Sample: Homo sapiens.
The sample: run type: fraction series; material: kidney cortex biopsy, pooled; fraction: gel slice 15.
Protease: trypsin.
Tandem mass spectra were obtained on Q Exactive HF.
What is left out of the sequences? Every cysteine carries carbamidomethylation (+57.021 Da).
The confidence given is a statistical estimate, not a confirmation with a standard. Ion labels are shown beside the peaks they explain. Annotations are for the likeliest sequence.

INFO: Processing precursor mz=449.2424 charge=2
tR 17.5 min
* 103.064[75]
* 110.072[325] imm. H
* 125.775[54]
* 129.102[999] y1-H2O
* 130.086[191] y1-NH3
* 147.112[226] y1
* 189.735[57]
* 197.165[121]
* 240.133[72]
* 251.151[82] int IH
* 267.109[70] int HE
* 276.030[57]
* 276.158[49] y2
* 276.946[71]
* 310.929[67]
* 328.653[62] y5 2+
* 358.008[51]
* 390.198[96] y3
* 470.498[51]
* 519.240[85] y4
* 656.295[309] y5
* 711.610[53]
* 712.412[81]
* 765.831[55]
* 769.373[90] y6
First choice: KIHENEK
Probability: 80%
Lower-ranked matches: KLHQDEK - 20%
More than one sequence is compatible with the scan.